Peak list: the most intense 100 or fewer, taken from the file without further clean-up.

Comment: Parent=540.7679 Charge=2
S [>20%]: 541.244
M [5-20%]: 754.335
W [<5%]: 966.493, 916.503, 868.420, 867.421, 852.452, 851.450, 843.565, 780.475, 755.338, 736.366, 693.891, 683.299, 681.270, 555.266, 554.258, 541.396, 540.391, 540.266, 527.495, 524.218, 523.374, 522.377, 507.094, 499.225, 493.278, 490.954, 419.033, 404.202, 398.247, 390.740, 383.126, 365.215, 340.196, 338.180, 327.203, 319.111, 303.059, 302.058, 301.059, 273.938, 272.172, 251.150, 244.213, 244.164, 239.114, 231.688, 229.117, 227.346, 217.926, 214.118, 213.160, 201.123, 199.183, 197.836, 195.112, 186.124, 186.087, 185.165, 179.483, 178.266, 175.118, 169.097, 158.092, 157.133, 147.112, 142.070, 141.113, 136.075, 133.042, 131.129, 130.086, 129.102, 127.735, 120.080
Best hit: (carb)-AVLAESYER
How sure: 0.85
Other contenders: another sequence or form 0.15
Mods: carbamylation on the N-terminus
Calculated monoisotopic mass: 1079.5247 Da
Mass error: -3.2 ppm
Bonds covered: 6 of 8
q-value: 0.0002
Protein match: Cytoplasmic aconitate hydratase (Aco1, P28271)
Taxon: Mus musculus
Observed mass: 1079.521 Da
Residues the ladder does not order: S6-E8
Fragment assignments:
175.118 → y1
554.258 → y4
683.299 → y5
754.335 → y6
867.421 → y7
966.493 → y8
214.118 → b2
327.203 → b3
158.092 → y1-NH3
186.124 → a2
136.075 → Y immonium
755.338 → y6 M+1
868.420 → y7 M+1

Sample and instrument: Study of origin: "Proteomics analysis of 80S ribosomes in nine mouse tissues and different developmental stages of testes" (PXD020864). The sample was obtained from Mus musculus. Conditions of this sample: material: kidney; time: adult; extract: 80S ribosome (monosome) proteins. The digestion used trypsin. MS2 spectra: HCD, acquired on Orbitrap Fusion Lumos.